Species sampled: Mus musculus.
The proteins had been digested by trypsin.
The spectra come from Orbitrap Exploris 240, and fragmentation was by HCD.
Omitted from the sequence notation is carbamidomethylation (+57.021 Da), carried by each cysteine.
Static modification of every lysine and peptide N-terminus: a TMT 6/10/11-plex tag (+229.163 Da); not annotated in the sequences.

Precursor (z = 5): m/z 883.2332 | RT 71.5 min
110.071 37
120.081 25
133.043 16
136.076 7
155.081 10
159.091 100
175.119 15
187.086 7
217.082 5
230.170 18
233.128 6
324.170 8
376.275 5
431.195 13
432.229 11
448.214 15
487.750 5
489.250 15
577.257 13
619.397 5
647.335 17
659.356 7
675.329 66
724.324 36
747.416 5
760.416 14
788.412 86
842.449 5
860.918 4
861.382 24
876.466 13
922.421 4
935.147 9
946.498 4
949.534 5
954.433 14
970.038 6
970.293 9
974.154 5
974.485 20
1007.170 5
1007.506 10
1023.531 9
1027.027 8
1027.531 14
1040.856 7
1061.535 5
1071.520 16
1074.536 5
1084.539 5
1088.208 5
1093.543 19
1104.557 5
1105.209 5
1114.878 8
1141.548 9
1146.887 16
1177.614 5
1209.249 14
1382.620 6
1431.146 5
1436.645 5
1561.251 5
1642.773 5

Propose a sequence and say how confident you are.
1) SDGWLWCGTTTDYDKDKLFGFCPLHFEGSER (firm, 99%)

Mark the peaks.
110.071	Imm-H
120.081	Imm-F
133.043	Imm-C(cam)
136.076	Imm-Y
159.091	Imm-W
175.119	y1
217.082	internal TD
230.170	cleaved tag
431.195	y7++
432.229	b2
448.214	y4
489.250	b3
577.257	y5
647.335	a4
675.329	b4
724.324	y6
760.416	a5
788.412	b5
842.449	y17+++
861.382	y7
935.147	y19+++
946.498	a6
974.485	b6
1007.170	y21+++
1007.506	y21+++ isotope
1027.027	y15++
1027.531	y15++ isotope
1040.856	y22+++
1071.520	y9
1074.536	y23+++
1084.539	y16++
1093.543	y24+++
1146.887	b23+++